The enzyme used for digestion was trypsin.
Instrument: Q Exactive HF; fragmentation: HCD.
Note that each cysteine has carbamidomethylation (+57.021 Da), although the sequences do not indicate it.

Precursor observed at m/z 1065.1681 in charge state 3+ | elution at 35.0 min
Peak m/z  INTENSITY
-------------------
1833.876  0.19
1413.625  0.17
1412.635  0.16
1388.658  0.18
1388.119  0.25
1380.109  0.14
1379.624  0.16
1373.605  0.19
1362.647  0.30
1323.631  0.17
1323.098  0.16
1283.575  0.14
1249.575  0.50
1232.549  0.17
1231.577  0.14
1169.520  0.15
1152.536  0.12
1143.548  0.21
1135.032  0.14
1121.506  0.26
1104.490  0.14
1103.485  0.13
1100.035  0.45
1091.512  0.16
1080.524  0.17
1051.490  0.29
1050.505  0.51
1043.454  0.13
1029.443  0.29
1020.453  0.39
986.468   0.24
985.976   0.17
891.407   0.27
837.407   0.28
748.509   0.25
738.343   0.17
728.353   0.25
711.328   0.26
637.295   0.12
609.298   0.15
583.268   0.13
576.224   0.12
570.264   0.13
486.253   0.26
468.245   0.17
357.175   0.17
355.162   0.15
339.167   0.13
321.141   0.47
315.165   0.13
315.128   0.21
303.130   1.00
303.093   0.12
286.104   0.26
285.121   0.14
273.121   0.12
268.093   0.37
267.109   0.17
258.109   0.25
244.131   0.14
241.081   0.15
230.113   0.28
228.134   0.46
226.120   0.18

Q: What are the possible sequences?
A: KDIENQYETQITQIEHEVSSSGQEVQSS
Match confidence: 0.99

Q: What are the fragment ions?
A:
ion	m/z
b2-H2O	226.120
int. VQ	228.134
int. TQ	230.113
b2	244.131
int. QE	258.109
int. EH	267.109
int. SGQ	273.121
y3-H2O	303.130
int. GQE	315.128
int. VQS	315.165
y3	321.141
int. IEN-H2O	339.167
int. IEN	357.175
b4-H2O	468.245
b4	486.253
b5-NH3	583.268
b6-NH3	711.328
b6	728.353
b7	891.407
b16++	985.976
b8	1020.453
b17++	1050.505
b18-NH3++	1091.512
b18++	1100.035
b9-H2O	1103.485
b9-NH3	1104.490
b9	1121.506
b19-NH3++	1135.032
b19++	1143.548
b10-H2O	1231.577
b10-NH3	1232.549
b10	1249.575
b23++	1323.098
b11	1362.647
b15	1833.876

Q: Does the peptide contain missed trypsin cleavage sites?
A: Cleavage did not occur after K1; the total is 1.

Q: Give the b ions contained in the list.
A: b2, b4, b6, b7, b8, b9, b10, b11, b15, b16, b17, b18, b19 and b23.

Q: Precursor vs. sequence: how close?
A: The calculated m/z equals 1065.1638; accordingly, the error equals +4.1 ppm.

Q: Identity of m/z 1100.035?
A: For m/z 1100.035, the assignment is b18++: the first 18 residues (KDIENQYETQITQIEHEV), charge 2+.